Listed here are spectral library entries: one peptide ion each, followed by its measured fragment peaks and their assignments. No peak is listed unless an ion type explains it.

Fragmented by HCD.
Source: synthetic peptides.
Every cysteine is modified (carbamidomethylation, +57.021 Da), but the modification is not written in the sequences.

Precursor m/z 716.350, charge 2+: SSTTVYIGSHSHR
136.075 : 2 immonium Y; 147.075 : 2 a2; 173.129 : 2 TV-28 internal
175.071 : 5 b2; 175.118 : 8 y1; 201.123 : 2 TV internal
258.107 : 7 b3-18; 312.177 : 4 y2; 340.667 : 2 y6^2
359.154 : 28 b4-18; 364.184 : 3 TVY internal; 377.166 : 6 b4
397.207 : 3 y7^2; 399.212 : 8 y3; 448.239 : 4 a5
458.222 : 17 b5-18; 476.233 : 6 b5; 478.734 : 11 y8^2
528.272 : 6 y9^2; 536.266 : 5 y4; 578.791 : 6 y10^2
611.303 : 5 a6; 621.282 : 3 b6-18; 623.296 : 6 y5
629.317 : 6 y11^2; 639.299 : 3 b6; 662.310 : 2 y6-18
663.294 : 3 y6-17; 680.320 : 59 y6; 707.340 : 3 p-18^2
775.395 : 2 y7-18; 793.403 : 42 y7; 938.452 : 4 y8-18
956.465 : 100 y8; 1055.533 : 20 y9; 1156.577 : 8 y10
1257.622 : 3 y11
ID confidence: 0.99

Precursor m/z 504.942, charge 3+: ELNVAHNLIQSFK
110.071 : 28 immonium H; 120.080 : 24 immonium F; 129.102 : 24 y1-18
130.086 : 14 y1-17; 147.112 : 32 y1; 181.108 : 11 AH-28 internal
186.123 : 39 NV-28 internal; 209.103 : 54 AH internal; 214.118 : 21 NV internal
215.138 : 90 a2; 225.122 : 42 b2-18; 228.133 : 10 LN internal
243.133 : 10 b2; 252.108 : 12 HN internal; 294.180 : 28 y2
308.173 : 7 VAH internal; 323.145 : 18 AHN internal; 339.165 : 90 b3-18
381.212 : 48 y3; 422.213 : 10 NVAH internal; 436.229 : 11 AHNL internal
438.233 : 7 b4-18; 485.260 : 9 y8-17^2; 491.259 : 32 y4-18
492.244 : 49 y4-17; 493.773 : 86 y8^2; 509.270 : 69 y4
520.781 : 9 y9-17^2; 529.291 : 100 y9^2; 578.826 : 37 y10^2
622.354 : 48 y5; 627.334 : 25 y11-17^2; 635.846 : 59 y11^2
646.329 : 7 b6-18; 692.391 : 8 y12^2; 735.437 : 26 y6
760.371 : 32 b7-18; 849.480 : 81 y7; 873.455 : 22 b8-18
986.537 : 26 y8; 1057.574 : 23 y9
ID confidence: 0.99